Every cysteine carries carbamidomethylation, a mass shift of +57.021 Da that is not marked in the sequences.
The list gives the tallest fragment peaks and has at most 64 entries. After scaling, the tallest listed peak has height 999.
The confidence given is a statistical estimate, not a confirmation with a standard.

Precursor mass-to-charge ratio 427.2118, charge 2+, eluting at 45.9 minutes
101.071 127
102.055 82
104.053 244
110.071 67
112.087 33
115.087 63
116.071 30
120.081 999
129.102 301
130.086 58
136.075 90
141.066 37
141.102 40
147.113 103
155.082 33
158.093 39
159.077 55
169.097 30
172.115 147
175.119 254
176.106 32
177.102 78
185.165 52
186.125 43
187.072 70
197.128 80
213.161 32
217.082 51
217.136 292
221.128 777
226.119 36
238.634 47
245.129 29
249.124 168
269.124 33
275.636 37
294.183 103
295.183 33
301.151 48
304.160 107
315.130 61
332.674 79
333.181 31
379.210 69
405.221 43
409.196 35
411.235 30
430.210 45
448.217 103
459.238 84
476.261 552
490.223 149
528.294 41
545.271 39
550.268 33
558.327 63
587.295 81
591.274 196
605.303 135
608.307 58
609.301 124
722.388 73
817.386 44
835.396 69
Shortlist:
#1 TFEPGFR | probable, 90%
Modified residues: none; Mass error: -4.6 ppm; Explained intensity: 46%; Measured neutral mass: 852.409 Da; Order taken from the database: T1-F2, G5-F6
Annotated peaks:
imm E: 102.055
imm R-NH3: 112.087
imm F: 120.081
int(PG): 155.082
y1-NH3: 158.093
y1: 175.119
a2: 221.128
y4^2: 238.634
b2: 249.124
y3: 379.210
y4-NH3: 459.238
y4: 476.261
y5-H2O: 587.295
y5: 605.303
Another precursor seems to contribute: FGKDPFTGEER, 3+, precursor 428.21. Ions: y2 304.160, b4 448.217, y4 490.223, b5 545.271, y5 591.274, y7 835.396

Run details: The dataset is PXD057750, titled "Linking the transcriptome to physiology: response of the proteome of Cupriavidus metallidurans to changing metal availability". This one is from Cupriavidus metallidurans CH34. The sample: medium: Tris-buffered mineral salt medium with sodium gluconate. The protein sample was treated with trypsin for digestion. The spectra come from Orbitrap Exploris 480, and fragmentation was by HCD.